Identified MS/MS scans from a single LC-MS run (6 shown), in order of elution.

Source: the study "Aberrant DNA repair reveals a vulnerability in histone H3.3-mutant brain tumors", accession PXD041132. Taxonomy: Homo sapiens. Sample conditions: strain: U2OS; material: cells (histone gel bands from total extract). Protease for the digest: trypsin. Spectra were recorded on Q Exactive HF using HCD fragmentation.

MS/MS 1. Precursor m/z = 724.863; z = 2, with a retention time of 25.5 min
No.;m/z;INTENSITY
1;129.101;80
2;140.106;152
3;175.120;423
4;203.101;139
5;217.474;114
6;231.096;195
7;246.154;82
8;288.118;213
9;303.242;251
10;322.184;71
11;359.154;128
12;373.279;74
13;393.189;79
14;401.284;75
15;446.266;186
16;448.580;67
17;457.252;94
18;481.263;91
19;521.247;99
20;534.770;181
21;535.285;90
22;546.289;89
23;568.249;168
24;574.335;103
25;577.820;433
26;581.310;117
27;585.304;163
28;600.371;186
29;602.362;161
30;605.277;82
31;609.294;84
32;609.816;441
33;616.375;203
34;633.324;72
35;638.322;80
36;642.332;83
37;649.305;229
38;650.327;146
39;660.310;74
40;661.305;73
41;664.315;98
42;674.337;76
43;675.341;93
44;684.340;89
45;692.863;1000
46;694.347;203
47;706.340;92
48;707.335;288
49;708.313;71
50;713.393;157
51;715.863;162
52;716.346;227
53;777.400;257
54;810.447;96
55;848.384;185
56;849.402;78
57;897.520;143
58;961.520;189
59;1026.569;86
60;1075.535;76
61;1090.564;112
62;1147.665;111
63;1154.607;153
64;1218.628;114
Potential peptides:
#1 TEGAEK[+56.0262]KQQM[+15.9949]AR - fairly confident
Peak annotations: 175.120 (y1); 203.101 (a2); 231.096 (b2); 246.154 (y2); 288.118 (b3); 359.154 (b4); 393.189 (y3); 457.252 (y4-CH4SO); 481.263 (y7²⁺); 521.247 (y4); 581.310 (y9²⁺); 585.304 (y5-CH4SO); 609.816 (y10²⁺); 642.332 (y11-CH4SO²⁺); 649.305 (y5); 674.337 (y11²⁺); 692.863 (precursor-CH4SO²⁺); 716.346 (precursor-NH3²⁺); 777.400 (y6); 897.520 (y7-CH4SO); 961.520 (y7); 1026.569 (y8-CH4SO); 1090.564 (y8); 1218.628 (y10)

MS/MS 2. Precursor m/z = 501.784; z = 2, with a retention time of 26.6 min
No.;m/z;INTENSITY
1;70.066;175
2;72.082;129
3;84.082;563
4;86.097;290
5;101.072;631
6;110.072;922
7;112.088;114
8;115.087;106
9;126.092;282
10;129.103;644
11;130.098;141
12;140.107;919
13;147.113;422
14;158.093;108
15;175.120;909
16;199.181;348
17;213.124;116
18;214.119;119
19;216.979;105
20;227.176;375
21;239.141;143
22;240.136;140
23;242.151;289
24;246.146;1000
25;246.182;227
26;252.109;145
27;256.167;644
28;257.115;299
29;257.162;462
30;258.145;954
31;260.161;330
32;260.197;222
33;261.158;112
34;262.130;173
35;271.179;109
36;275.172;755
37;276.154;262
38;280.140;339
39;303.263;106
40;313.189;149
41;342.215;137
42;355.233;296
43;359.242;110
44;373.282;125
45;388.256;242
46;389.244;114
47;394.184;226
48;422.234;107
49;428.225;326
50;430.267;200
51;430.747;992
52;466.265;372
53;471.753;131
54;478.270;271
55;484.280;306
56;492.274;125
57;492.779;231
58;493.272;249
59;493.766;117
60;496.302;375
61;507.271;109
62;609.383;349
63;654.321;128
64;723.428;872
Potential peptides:
#1 AAHNIHK[+56.0262]R - fairly confident
Peak annotations: 86.097 (L/I immonium); 110.072 (H immonium); 112.088 (R-NH3 immonium); 115.087 (a2); 158.093 (y1-NH3); 175.120 (y1); 262.130 (b3-H2O); 280.140 (b3); 342.215 (y2-NH3); 359.242 (y2); 394.184 (b4); 422.234 (y6-NH3²⁺); 430.747 (y6²⁺); 466.265 (y7²⁺); 492.779 (precursor-H2O²⁺); 493.272 (precursor-NH3²⁺); 496.302 (y3); 507.271 (b5); 609.383 (y4); 723.428 (y5)

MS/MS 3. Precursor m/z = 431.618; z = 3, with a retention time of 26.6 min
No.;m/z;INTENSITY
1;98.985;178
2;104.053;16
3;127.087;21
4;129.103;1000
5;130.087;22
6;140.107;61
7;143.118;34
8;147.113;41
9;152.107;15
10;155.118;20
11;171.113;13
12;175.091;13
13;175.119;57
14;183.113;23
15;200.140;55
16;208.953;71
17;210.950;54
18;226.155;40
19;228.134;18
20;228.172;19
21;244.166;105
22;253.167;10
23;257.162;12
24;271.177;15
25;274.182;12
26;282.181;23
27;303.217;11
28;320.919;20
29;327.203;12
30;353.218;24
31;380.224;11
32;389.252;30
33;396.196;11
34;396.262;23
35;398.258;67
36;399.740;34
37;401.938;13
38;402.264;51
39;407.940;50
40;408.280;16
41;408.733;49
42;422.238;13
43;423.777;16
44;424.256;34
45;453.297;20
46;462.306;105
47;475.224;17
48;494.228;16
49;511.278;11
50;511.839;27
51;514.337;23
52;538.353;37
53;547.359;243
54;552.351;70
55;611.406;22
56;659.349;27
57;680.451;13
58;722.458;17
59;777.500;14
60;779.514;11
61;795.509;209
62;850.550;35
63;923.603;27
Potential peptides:
#1 AKAVKPK[+56.0262]AAKPK - fairly confident
Peak annotations: 127.087 (b3-H2O²⁺); 129.103 (y1-H2O); 130.087 (y1-NH3); 147.113 (y1); 183.113 (b2-NH3); 200.140 (b2); 226.155 (y2-H2O); 244.166 (y2); 253.167 (b3-H2O); 271.177 (b3); 327.203 (int. K[+56.0262]AA); 353.218 (b4-NH3); 396.262 (int. AVKP); 398.258 (y7²⁺); 407.940 (y11³⁺); 424.256 (int. PK[+56.0262]AA); 462.306 (y8²⁺); 511.839 (y9²⁺); 514.337 (y5); 547.359 (y10²⁺); 552.351 (int. PK[+56.0262]AAK); 611.406 (y11²⁺); 779.514 (b7); 795.509 (y7); 850.550 (b8); 923.603 (y8)

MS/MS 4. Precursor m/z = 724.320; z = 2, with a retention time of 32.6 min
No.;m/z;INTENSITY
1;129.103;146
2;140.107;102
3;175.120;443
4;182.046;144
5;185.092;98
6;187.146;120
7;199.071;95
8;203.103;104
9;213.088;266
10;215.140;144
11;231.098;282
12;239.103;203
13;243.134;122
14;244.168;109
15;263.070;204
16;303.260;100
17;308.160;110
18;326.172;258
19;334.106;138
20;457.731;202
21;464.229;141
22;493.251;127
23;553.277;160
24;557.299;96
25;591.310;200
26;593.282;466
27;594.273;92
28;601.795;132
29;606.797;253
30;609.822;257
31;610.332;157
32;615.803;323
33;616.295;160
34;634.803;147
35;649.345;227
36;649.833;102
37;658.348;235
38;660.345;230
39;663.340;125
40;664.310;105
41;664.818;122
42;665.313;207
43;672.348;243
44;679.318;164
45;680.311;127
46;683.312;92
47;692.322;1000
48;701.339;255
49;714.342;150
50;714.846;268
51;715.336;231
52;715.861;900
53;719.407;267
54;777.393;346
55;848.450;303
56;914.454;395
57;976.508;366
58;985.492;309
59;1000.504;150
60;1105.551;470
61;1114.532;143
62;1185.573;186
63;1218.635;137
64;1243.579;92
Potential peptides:
#1 DM[+15.9949]AEAHK[+56.0262]EAMSR - fairly confident
Peak annotations: 175.120 (y1); 199.071 (b2-CH4SO); 263.070 (b2); 334.106 (b3); 457.731 (y7²⁺); 464.229 (y4); 493.251 (y8²⁺); 692.322 (precursor-CH4SO²⁺); 777.393 (y6); 914.454 (y7); 985.492 (y8); 1114.532 (y9); 1185.573 (y10)

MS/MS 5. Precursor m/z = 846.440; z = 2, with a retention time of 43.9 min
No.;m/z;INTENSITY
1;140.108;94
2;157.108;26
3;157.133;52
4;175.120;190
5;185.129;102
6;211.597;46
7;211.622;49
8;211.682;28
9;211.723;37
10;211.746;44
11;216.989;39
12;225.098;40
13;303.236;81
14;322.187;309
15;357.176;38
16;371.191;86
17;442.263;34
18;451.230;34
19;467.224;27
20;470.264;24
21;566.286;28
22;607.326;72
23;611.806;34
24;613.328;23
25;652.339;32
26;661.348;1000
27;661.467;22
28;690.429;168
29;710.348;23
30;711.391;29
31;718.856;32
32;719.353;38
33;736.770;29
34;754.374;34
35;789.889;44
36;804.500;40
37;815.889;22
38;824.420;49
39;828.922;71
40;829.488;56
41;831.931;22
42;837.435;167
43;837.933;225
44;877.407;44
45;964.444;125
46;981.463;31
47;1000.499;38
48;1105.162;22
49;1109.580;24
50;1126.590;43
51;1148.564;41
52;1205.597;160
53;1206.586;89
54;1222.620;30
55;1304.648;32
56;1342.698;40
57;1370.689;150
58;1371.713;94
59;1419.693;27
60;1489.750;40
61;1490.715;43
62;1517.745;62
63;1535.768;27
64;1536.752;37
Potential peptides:
#1 LAADVGK[+56.0262]SGTEREFR - fairly confident
Peak annotations: 157.108 (y1-H2O); 157.133 (a2); 175.120 (y1); 185.129 (b2); 322.187 (y2); 357.176 (int. AADV); 371.191 (b4); 442.263 (a5); 451.230 (y3); 470.264 (b5); 607.326 (y4); 611.806 (y10²⁺); 652.339 (y11-H2O²⁺); 661.348 (y11²⁺); 710.348 (y12-NH3²⁺); 711.391 (b7); 718.856 (y12²⁺); 719.353 (y5-NH3); 754.374 (y13²⁺); 789.889 (y14²⁺); 837.435 (y6); 837.933 (precursor-NH3²⁺); 877.407 (y7-NH3); 964.444 (y8-NH3); 981.463 (y8); 1148.564 (y9-NH3); 1205.597 (y10-NH3); 1222.620 (y10); 1304.648 (y11-NH3); 1342.698 (a13); 1370.689 (b13); 1419.693 (y12-NH3); 1489.750 (y13-H2O); 1490.715 (y13-NH3); 1517.745 (b14)

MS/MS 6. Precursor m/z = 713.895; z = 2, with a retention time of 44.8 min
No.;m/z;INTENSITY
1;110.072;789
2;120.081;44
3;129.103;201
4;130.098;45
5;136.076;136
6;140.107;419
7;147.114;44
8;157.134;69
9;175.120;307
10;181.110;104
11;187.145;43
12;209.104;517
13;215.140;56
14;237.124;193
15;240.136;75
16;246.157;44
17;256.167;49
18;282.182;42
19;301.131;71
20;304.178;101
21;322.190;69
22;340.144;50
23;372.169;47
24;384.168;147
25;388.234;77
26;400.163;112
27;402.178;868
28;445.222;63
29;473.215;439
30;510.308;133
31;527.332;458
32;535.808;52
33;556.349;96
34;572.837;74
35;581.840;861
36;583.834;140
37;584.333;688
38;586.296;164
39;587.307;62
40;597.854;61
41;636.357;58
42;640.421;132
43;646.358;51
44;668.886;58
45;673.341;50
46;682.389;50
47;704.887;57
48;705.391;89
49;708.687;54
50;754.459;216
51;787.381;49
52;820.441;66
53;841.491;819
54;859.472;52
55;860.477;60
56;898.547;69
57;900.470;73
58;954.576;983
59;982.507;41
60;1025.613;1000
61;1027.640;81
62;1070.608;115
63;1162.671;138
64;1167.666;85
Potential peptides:
#1 TYHALSNLPK[+56.0262]AR - fairly confident
Peak annotations: 110.072 (H immonium); 136.076 (Y immonium); 175.120 (y1); 181.110 (int. HA-CO); 209.104 (int. HA); 237.124 (a2); 246.157 (y2); 256.167 (int. K[+56.0262]A); 282.182 (int. PK[+56.0262]); 301.131 (int. YH); 322.190 (int. HAL); 372.169 (int. YHA); 384.168 (b3-H2O); 402.178 (b3); 445.222 (a4); 473.215 (b4); 510.308 (y4-NH3); 527.332 (y4); 572.837 (y10-H2O²⁺); 581.840 (y10²⁺); 586.296 (b5); 640.421 (y5); 704.887 (precursor-H2O²⁺); 705.391 (precursor-H2O²⁺ M+1); 754.459 (y6); 787.381 (b7); 841.491 (y7); 954.576 (y8); 1025.613 (y9); 1162.671 (y10)